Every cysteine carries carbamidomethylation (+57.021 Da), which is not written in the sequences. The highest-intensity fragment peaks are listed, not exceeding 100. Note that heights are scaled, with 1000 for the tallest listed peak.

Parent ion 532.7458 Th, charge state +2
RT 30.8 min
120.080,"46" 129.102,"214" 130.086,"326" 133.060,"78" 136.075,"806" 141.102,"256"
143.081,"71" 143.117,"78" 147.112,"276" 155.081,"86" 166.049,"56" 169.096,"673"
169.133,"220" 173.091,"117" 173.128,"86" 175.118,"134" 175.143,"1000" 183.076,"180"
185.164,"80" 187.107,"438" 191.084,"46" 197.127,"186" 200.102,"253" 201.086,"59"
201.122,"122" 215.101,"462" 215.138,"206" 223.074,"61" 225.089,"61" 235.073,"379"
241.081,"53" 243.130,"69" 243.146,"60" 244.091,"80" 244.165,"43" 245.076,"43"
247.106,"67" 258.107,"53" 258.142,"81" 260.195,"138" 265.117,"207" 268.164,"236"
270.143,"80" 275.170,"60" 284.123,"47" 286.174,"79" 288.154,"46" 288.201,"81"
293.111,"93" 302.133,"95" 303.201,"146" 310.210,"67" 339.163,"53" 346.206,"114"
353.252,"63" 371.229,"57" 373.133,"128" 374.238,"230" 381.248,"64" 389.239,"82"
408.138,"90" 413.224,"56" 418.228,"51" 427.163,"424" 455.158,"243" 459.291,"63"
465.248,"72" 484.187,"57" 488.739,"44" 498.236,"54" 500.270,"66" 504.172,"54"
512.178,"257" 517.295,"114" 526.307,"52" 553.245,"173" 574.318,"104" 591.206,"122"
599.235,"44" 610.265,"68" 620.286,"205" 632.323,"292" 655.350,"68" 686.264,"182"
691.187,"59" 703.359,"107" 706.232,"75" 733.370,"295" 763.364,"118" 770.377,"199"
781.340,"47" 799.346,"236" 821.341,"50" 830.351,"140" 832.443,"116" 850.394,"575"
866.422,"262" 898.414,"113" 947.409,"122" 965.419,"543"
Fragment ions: {"147.112": "y1 +K", "260.195": "y2 +I", "850.394": "y7", "965.419": "y8 +D", "215.101": "b2 +VD", "129.102": "y1-H2O", "130.086": "y1-NH3", "947.409": "y8-H2O", "187.107": "a2", "288.154": "a3"}
Assignment: VDTMDQDIK
Confidence: 60%
Observed mass: 1063.477 Da

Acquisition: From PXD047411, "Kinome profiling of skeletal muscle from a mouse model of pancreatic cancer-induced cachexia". Species: Mus musculus. Experimental condition: strain: C57BL/6J; material: quadriceps muscle; extract: multiplexed kinase inhibitor bead enrichment. Digestion of the proteins employed trypsin. Fragmentation by HCD; spectra measured on Q Exactive HF.